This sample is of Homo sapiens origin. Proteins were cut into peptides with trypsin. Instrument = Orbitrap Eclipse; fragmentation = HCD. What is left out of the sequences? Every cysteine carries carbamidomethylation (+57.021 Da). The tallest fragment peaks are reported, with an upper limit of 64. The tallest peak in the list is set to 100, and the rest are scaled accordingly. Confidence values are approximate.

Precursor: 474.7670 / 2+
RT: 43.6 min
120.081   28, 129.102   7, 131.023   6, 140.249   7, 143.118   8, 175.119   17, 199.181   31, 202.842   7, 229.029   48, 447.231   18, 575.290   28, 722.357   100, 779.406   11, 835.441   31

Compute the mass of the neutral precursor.
M = (m/z − 1.00728) × 2 = 947.519 Da.

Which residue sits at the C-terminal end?
R, that is, arginine.

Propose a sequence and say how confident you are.
ILFQNTGR, probability 99%

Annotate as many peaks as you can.
120.081: imm(F), 175.119: y1, 199.181: a2, 447.231: y4, 575.290: y5, 722.357: y6, 835.441: y7

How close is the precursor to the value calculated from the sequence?
Error in ppm: +0.6 (calculated m/z 474.7667).